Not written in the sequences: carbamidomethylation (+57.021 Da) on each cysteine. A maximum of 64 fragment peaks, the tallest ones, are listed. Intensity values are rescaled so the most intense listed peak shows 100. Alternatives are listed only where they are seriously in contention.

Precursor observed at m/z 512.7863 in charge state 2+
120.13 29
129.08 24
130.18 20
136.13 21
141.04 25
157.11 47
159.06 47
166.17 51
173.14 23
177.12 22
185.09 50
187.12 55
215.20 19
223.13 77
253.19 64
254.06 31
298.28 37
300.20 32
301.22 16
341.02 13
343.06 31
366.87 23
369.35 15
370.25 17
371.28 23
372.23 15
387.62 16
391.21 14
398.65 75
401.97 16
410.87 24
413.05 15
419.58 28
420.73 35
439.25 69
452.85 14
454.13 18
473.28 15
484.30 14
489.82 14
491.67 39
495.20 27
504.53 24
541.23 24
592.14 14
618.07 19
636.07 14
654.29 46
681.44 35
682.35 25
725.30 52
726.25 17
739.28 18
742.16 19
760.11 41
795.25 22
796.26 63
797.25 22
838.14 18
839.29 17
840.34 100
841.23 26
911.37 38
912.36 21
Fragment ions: {"157.11": "a2", "185.09": "y1 or b2", "298.28": "y2", "300.20": "b3", "413.05": "y3", "420.73": "y7²⁺", "484.30": "b5", "541.23": "y4", "654.29": "y5", "725.30": "y6", "726.25": "y6 iso1", "840.34": "y7", "841.23": "y7 iso1", "911.37": "y8", "912.36": "y8 iso1"}
Peptide candidates:
#1 LADALQDLR(+10) | very high, 99%
Mods: a heavy SILAC label on R9; Chemical formula: C37[13C]6H75N9[15N]4O15; Precursor error: -0.8 ppm; Share of listed intensity explained: 29%; Bonds covered: 7 of 8; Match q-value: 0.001; Measured neutral mass: 1023.558 Da; Residues the ladder does not order: L8-R9

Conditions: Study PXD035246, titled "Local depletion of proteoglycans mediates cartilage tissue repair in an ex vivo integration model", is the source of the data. Sample organism: Sus scrofa domesticus. Sample details: material: articular cartilage explant; medium: SILAC DMEM with 10% dialyzed FBS, heavy arginine and lysine. Digested with trypsin. Recorded with HCD fragmentation (instrument: Orbitrap Fusion Lumos). The fragment scans are low resolution (about ±0.5 m/z).